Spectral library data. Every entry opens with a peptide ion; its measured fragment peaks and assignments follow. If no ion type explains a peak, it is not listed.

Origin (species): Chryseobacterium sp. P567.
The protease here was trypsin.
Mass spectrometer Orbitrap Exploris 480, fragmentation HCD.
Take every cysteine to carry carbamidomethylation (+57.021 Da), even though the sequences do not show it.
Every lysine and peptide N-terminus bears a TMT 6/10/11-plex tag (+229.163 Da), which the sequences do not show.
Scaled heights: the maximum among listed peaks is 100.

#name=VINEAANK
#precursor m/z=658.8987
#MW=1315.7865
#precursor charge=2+
m/z	intensità	assegnazione
230.170	100	tag ion
301.243	22	a1+
329.238	45	b1+
376.275	21	y1+
414.328	4	a2+
442.322	22	b2+
490.318	15	y2+
544.327	15	y3-NH3+
556.365	12	b3+
561.357	12	y3+
632.391	22	y4+
649.894	13	prec-H2O++
650.390	26	prec-NH3++
685.409	20	b4+
756.444	14	b5+
761.437	7	y5+
827.484	10	b6+
875.478	28	y6+
941.529	6	b7+
988.562	35	y7+
Conf.: very strong

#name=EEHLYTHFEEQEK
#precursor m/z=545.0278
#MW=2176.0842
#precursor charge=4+
m/z	intensità	assegnazione
110.071	100	imm(H)
120.081	65	imm(F)
136.076	22	imm(Y)
211.119	9	internal TH-CO
230.170	30	tag ion
239.114	5	internal TH
249.123	5	internal FE-CO
277.118	4	internal FE
308.187	6	y3-H2O++
313.161	26	b3++
331.218	4	a1+
359.213	23	b1+
369.703	15	b4++
376.276	43	y1+
380.528	4	b7+++
384.167	3	internal YTH-H2O
402.177	5	internal YTH
451.236	9	b5++
460.261	48	a2+
472.565	13	b9+++
487.309	10	y2-H2O+
488.255	35	b2+
492.752	22	b6-H2O++
501.760	7	b6++
505.318	39	y2+
561.281	11	b7-H2O++
570.287	21	b7++
588.297	4	y7++
616.350	23	y3-NH3+
625.314	34	b3+
633.375	16	y3+
643.824	4	b8++
708.343	8	b9++
710.405	4	a4+
738.399	12	b4+
744.407	6	y4-H2O+
745.399	5	y4-NH3+
762.419	13	y4+
772.868	6	b10++
874.436	6	y5-NH3+
891.460	7	y5+
901.459	17	b5+
984.497	13	b6-H2O+
1002.509	16	b6+
1021.506	4	y6-NH3+
1038.532	4	y6+
Conf.: very strong

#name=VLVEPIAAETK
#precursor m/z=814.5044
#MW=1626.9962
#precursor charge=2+
m/z	intensità	assegnazione
230.170	100	tag ion
301.243	35	a1+
329.238	54	b1+
376.275	45	y1+
442.322	42	b2+
477.325	27	y2+
541.391	34	b3+
670.432	62	b4+
958.576	65	y7+
1087.618	21	y8+
1186.693	25	y9+
1299.765	21	y10+
Conf.: very strong